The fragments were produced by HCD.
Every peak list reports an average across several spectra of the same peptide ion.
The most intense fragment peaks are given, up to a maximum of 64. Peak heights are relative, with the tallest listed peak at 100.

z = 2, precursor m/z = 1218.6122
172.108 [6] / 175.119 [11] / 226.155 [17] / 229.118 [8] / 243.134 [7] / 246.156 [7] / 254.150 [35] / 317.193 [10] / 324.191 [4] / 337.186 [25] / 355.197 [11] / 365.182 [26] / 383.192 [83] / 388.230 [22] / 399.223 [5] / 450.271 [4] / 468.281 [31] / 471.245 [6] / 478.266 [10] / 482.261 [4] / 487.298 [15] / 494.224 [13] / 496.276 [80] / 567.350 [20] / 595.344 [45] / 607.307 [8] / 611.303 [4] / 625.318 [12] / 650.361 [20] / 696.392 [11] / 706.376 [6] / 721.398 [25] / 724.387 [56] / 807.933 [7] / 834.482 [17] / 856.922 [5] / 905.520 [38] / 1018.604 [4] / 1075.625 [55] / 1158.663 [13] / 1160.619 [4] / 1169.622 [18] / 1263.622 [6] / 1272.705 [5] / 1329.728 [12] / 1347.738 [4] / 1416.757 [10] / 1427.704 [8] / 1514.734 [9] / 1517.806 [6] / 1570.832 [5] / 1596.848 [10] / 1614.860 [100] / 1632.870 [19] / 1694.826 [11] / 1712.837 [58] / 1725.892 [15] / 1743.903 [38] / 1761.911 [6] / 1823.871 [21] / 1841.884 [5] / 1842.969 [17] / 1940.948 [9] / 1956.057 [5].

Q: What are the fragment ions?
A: y1 +R 175.119; y2 +A 246.156; y3 +A 317.193; y4 +A 388.230; y5 +V 487.298; y6 +Y 650.361; y7 +A 721.398; y8 +L 834.482; y9 +A 905.520; y10 +I 1018.604; y11 +G 1075.625; y14 +GNT(ph) 1427.704; y15 +S 1514.734; y17 +PT 1712.837; y17++ 856.922; y18 +E 1841.884; y19 +V 1940.948; b3 +PGV 254.150; b4 +E 383.192; b5 +L 496.276; b6 +V 595.344; b7 +E 724.387; y12-H3PO4 1158.663; y13-H3PO4 1272.705; y14-H3PO4 1329.728; y15-H3PO4 1416.757; y16-H3PO4 1517.806; y17-H3PO4 1614.860; y17-H2O 1694.826; y17-H3PO4++ 807.933; y18-H3PO4 1743.903; y18-H2O 1823.871; y19-H3PO4 1842.969; y20-H3PO4 1956.057; b4-H2O 365.182; b5-H2O 478.266; b7-H2O 706.376; b13-H3PO4 1263.622; a3 226.155; a4 355.197; a5 468.281; a6 567.350; a7 696.392; parent-H3PO4++ 1169.622; internal-VE 229.118; internal-EL 243.134; internal-GVEL 399.223; internal-ELVE 471.245

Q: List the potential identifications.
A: PGVELVEPTSGNT(ph)GIALAYVAAAR 95%

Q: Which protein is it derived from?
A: Cysteine synthase A (cysK, P0ABK5), residues 61 to 84.

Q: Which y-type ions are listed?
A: y1, y2, y3, y4, y5, y6, y7, y8, y9, y10, y11, y14, y15, y17, y18 and y19.

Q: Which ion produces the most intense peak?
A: Peak at m/z 1614.860, assigned y17-H3PO4: the last 17 residues (PTSGNTGIALAYVAAAR), charge 1+ after loss of phosphoric acid.